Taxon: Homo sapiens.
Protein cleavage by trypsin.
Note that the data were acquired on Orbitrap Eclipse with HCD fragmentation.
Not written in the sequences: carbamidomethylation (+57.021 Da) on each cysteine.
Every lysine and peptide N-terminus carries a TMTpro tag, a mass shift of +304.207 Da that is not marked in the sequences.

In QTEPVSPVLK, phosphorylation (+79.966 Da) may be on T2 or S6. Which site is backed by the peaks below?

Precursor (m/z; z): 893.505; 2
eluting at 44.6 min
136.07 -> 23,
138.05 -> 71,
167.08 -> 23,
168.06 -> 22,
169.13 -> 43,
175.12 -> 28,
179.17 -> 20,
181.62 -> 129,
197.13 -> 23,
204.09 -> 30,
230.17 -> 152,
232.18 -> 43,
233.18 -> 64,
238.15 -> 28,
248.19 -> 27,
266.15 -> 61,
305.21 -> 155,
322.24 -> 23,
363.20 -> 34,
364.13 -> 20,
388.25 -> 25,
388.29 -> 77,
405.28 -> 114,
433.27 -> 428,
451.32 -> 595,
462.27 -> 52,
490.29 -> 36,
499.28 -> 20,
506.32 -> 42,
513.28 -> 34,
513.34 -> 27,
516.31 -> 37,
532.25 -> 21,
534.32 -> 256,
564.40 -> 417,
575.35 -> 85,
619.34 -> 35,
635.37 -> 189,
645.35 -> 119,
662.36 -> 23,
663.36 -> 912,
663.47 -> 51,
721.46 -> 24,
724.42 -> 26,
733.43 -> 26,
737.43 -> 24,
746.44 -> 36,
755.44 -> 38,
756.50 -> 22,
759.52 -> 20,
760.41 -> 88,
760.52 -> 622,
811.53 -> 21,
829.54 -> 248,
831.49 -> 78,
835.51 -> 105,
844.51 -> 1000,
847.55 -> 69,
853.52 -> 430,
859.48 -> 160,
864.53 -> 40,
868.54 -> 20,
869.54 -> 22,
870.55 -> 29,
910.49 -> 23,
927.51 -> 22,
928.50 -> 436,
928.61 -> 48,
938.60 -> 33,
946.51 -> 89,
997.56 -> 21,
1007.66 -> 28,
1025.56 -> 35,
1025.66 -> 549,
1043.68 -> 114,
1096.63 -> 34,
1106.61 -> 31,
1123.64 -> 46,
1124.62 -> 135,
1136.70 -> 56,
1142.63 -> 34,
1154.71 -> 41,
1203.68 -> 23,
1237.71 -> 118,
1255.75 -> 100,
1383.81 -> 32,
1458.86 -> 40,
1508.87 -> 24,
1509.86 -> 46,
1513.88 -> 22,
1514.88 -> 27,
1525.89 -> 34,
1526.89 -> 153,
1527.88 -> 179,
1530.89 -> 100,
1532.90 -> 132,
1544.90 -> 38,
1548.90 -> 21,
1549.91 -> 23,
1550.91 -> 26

Fits S6, not T2: b2+ at 534.32, b3+ at 663.36 and b5+ at 859.48. S6 carries the modification: QTEPVS(+79.97)PVLK.

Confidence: confident
Assigned peaks:
m/z 169.13: int(PV-CO)
m/z 197.13: int(PV)
m/z 305.21: tag ion
m/z 364.13: int(PVS(+79.97))
m/z 405.28: a1+
m/z 433.27: b1+
m/z 451.32: y1+
m/z 506.32: a2+
m/z 513.34: y7-H3PO4++
m/z 516.31: b2-H2O+
m/z 534.32: b2+
m/z 564.40: y2+
m/z 635.37: a3+
m/z 645.35: b3-H2O+
m/z 663.36: b3+
m/z 663.47: y3+
m/z 760.41: b4+
m/z 760.52: y4+
m/z 829.54: y5-H3PO4+
m/z 831.49: a5+
m/z 844.51: p-H3PO4++
m/z 859.48: b5+
m/z 910.49: y5-NH3+
m/z 927.51: y5+
m/z 928.50: b6-H3PO4+
m/z 928.61: y6-H3PO4+
m/z 1025.56: b7-H3PO4+
m/z 1025.66: y7-H3PO4+
m/z 1106.61: y7-NH3+
m/z 1123.64: y7+
m/z 1124.62: b8-H3PO4+
m/z 1154.71: y8-H3PO4+
m/z 1237.71: b9-H3PO4+
m/z 1255.75: y9-H3PO4+